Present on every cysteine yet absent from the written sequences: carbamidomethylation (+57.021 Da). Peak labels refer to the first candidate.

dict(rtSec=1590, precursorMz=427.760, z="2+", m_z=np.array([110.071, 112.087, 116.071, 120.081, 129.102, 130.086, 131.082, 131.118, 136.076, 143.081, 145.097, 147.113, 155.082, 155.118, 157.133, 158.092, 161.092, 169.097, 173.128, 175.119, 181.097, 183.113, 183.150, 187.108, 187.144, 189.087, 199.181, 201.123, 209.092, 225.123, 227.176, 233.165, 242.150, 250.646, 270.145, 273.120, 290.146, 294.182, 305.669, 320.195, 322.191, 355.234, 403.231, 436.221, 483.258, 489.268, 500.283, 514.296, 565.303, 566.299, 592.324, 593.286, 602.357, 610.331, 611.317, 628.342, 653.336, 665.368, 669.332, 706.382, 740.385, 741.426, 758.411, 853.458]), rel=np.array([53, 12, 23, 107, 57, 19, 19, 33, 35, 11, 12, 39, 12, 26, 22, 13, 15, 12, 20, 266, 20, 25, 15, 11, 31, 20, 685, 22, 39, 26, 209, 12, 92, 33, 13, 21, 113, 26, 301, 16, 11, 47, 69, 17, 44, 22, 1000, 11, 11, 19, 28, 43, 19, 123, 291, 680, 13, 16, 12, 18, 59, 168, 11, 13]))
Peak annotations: y1+ +R at 175.119, y2+ +D at 290.146, y3+ +L at 403.231, y4+ +P at 500.283, y4++ at 250.646, y5+ +Q at 628.342, y6+ +I at 741.426, b2+ +II at 227.176, b3+ +Q at 355.234, y1-NH3+ at 158.092, y2-NH3+ at 273.120, y4-NH3+ at 483.258, y5-H2O+ at 610.331, y5-NH3+ at 611.317, y5-H2O++ at 305.669, a2+ at 199.181, IQ internal at 242.150, imm. R-NH3 at 112.087
Assignment: IIQPLDR
Probability correct: 0.99
Alternative assignments: none
PTMs: none
Formula: C38H67N11O11
Monoisotopic mass: 853.5022 Da
Explained intensity: 79%
Backbone bonds with an ion: 6 of 6
From protein: FAT atypical cadherin 1 (Fat1, A0A1L1SQU7)
Taxon: Mus musculus
Measured neutral mass: 853.505 Da
Stretches of unproven order: none

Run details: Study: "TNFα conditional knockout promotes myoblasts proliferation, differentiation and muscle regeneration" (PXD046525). The sample material stems from Mus musculus. Recorded for this sample: material: primary myoblasts; genotype: floxed control (Tnf flox); time: 2 days differentiation; extract: nuclear protein fraction. Digest: trypsin. Instrument and fragmentation method: Orbitrap Exploris 480, HCD.